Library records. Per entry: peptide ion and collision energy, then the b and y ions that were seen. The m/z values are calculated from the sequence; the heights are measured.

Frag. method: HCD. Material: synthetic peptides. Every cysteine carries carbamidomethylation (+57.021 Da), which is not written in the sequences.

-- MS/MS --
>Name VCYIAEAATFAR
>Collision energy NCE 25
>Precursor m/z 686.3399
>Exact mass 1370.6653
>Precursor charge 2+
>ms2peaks
175.119, 31 <y1>; 246.156, 41 <y2>; 260.106, 763 <b2>; 393.224, 64 <y3>; 423.170, 586 <b3>; 475.259, 11 <y9^2>;
494.272, 117 <y4>; 536.254, 153 <b4>; 556.790, 39 <y10^2>; 565.309, 207 <y5>; 607.291, 63 <b5>; 636.346, 305 <y6>;
636.806, 128 <y11^2>; 736.333, 35 <b6>; 765.389, 440 <y7>; 807.371, 38 <b7>; 836.426, 999 <y8>; 878.408, 11 <b8>;
949.510, 527 <y9>; 1112.573, 902 <y10>; 1272.604, 28 <y11>

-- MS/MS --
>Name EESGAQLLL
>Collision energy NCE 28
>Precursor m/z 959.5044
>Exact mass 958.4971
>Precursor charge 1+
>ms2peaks
245.186, 61 <y2>; 259.092, 83 <b2>; 346.124, 53 <b3>; 358.270, 27 <y3>; 403.146, 27 <b4>; 474.183, 232 <b5>;
486.329, 120 <y4>; 602.242, 536 <b6>; 701.419, 37 <y7>; 715.326, 999 <b7>; 828.410, 448 <b8>

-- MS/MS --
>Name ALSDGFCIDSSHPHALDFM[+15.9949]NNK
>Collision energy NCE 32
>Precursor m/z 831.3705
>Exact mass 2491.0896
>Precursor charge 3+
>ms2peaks
147.113, 405 <y1>; 185.128, 999 <b2>; 261.156, 554 <y2>; 375.199, 292 <y3>; 553.258, 123 <y9^2>; 601.785, 159 <y10^2>;
669.302, 240 <y5>; 670.314, 201 <y11^2>; 757.346, 205 <y13^2>; 784.329, 150 <y6>; 814.860, 371 <y14^2>; 871.402, 436 <y15^2>;
897.413, 130 <y7>; 951.417, 659 <y16^2>; 968.451, 190 <y8>; 1053.462, 384 <y18^2>; 1105.510, 204 <y9>; 1154.491, 266 <y20^2>;
1202.562, 658 <y10>

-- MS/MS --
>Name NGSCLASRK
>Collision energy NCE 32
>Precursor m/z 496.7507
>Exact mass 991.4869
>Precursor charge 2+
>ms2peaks
147.113, 293 <y1>; 172.072, 459 <b2>; 259.104, 225 <b3>; 287.687, 27 <y5^2>; 303.214, 84 <y2>; 367.703, 272 <y6^2>;
390.246, 330 <y3>; 419.134, 65 <b4>; 423.698, 31 <b8^2>; 439.729, 703 <y8^2>; 461.283, 999 <y4>; 574.367, 676 <y5>;
734.398, 774 <y6>; 821.430, 380 <y7>; 846.389, 51 <b8>; 878.451, 210 <y8>

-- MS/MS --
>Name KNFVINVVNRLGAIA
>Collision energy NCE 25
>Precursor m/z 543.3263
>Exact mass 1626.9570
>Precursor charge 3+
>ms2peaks
203.139, 140 <y2>; 358.708, 64 <b6^2>; 407.251, 31 <y8^2>; 408.242, 99 <b7^2>; 457.777, 46 <b8^2>; 489.282, 80 <b4>;
592.849, 42 <b10^2>; 602.366, 62 <b5>; 649.391, 63 <b11^2>; 677.901, 69 <b12^2>; 713.420, 999 <b13^2>; 714.426, 401 <y7>;
716.409, 159 <b6>; 769.962, 370 <b14^2>; 813.494, 171 <y8>; 815.477, 116 <b7>

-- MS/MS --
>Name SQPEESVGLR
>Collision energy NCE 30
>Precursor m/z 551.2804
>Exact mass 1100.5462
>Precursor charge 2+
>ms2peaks
175.119, 47 <y1>; 216.098, 295 <b2>; 345.224, 57 <y3>; 443.735, 565 <y8^2>; 444.293, 15 <y4>; 531.325, 75 <y5>;
660.367, 92 <y6>; 789.410, 72 <y7>; 886.463, 999 <y8>

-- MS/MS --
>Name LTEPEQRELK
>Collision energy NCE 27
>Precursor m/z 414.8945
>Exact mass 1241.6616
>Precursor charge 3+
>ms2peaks
147.113, 127 <y1>; 215.139, 155 <b2>; 260.197, 111 <y2>; 337.203, 44 <y5^2>; 401.725, 32 <y6^2>; 450.251, 999 <y7^2>;
492.243, 32 <b8^2>; 514.772, 415 <y8^2>; 548.785, 29 <b9^2>; 565.296, 911 <y9^2>; 802.442, 36 <y6>; 899.495, 173 <y7>;
983.479, 31 <b8>

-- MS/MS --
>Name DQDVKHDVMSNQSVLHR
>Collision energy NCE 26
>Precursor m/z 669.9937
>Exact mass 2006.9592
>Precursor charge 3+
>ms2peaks
175.119, 537 <y1>; 244.093, 427 <b2>; 312.178, 310 <y2>; 359.120, 521 <b3>; 370.214, 50 <y6^2>; 419.688, 350 <b7^2>;
425.262, 428 <y3>; 427.236, 86 <y7^2>; 458.188, 205 <b4>; 469.222, 420 <b8^2>; 470.752, 358 <y8^2>; 524.330, 416 <y4>;
534.743, 250 <b9^2>; 536.272, 204 <y9^2>; 578.259, 219 <b10^2>; 585.806, 77 <y10^2>; 611.362, 999 <y5>; 635.280, 340 <b11^2>;
699.309, 474 <b12^2>; 711.849, 431 <y12^2>; 739.421, 437 <y6>; 742.825, 169 <b13^2>; 775.896, 436 <y13^2>; 792.360, 169 <b14^2>;
838.369, 202 <b7>; 853.464, 368 <y7>; 882.944, 716 <y15^2>; 917.431, 163 <b16^2>; 937.437, 342 <b8>; 940.496, 640 <y8>;
1068.478, 193 <b9>; 1071.536, 310 <y9>

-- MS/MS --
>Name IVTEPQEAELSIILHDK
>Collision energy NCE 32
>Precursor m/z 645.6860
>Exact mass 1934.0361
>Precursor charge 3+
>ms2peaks
147.113, 22 <y1>; 213.160, 324 <b2>; 262.140, 96 <y2>; 314.207, 78 <b3>; 369.729, 7 <y6^2>; 399.199, 237 <y3>;
413.245, 23 <y7^2>; 443.250, 29 <b4>; 512.283, 200 <y4>; 625.367, 214 <y5>; 698.378, 33 <y12^2>; 746.904, 999 <y13^2>;
797.404, 14 <b7>; 811.425, 8 <y14^2>; 825.483, 274 <y7>; 861.949, 40 <y15^2>; 868.441, 31 <b8>; 938.567, 176 <y8>;
997.484, 25 <b9>; 1067.609, 140 <y9>; 1138.647, 174 <y10>; 1267.689, 222 <y11>; 1395.748, 41 <y12>; 1492.801, 78 <y13>